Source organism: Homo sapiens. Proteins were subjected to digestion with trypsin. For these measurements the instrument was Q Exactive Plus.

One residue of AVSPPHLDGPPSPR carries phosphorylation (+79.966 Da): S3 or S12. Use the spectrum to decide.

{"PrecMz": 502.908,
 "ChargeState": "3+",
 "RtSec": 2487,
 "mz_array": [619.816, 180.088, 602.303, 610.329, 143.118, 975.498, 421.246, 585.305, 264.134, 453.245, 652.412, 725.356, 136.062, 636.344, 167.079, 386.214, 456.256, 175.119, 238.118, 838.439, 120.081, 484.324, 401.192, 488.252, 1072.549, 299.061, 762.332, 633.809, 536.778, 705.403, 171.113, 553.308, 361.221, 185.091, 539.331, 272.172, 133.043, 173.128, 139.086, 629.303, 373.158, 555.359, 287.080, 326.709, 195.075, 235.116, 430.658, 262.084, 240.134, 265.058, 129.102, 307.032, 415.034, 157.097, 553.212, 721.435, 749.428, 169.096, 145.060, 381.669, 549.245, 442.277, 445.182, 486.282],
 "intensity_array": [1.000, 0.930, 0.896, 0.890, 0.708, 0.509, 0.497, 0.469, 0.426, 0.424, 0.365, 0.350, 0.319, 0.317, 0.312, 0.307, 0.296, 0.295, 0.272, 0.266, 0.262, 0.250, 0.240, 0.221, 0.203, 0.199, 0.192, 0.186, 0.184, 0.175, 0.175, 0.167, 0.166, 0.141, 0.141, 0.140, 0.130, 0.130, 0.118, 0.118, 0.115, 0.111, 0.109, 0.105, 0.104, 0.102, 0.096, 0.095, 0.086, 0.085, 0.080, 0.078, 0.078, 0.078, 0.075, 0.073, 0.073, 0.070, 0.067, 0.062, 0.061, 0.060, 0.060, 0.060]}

There is a fit between y11(2+) at 585.305, y6 at 610.329 and y9 at 975.498 and S3, and none between y11(2+) at 585.305, y6 at 610.329 and y9 at 975.498 and S12. AVS[+79.9663]PPHLDGPPSPR, modified at S3.

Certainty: confident
Peak identities: 619.816 y12-H3PO4(2+), 610.329 y6, 143.118 a2, 975.498 y9, 585.305 y11(2+), 725.356 y7, 456.256 y4, 175.119 y1, 838.439 y8, 488.252 y9(2+), 1072.549 y10, 536.778 y10(2+), 171.113 b2, 553.308 y5, 272.172 y2, 240.134 b3-H3PO4